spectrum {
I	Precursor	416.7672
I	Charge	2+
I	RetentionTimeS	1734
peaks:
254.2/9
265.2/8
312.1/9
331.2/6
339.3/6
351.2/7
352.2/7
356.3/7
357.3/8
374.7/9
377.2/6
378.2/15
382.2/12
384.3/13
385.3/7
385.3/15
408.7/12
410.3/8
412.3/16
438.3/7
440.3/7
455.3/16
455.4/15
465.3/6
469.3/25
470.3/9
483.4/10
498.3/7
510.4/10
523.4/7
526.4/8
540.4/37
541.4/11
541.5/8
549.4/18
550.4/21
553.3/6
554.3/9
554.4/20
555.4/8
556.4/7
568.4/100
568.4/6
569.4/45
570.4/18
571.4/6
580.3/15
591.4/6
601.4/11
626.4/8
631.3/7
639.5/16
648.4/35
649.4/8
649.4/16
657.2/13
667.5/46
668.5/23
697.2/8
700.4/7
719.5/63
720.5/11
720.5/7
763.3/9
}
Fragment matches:
265.2	y2 +VF
549.4	y5 +KGV
648.4	y6 +V
719.5	y7 +A
412.3	b4
469.3	b5 +G
568.4	b6 +V
667.5	b7 +V
631.3	y6-NH3
550.4	b6-H2O
470.3	b5 13C
668.5	b7 13C
720.5	y7 13C
Interpretation: LAVKGVVF (prob. 99%)
Modifications: none
Formula: C41H69N9O9
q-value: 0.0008
From protein: Neudesin (NENF, Q9UMX5)
Residues: 66-73
Observed mass: 831.520 Da

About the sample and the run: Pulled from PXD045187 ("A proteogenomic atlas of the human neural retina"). Derived from Homo sapiens. The peptides come from proteins digested with chymotrypsin. MS instrument: timsTOF Pro 2. Fragment masses are of low resolution, good to about 0.5 m/z.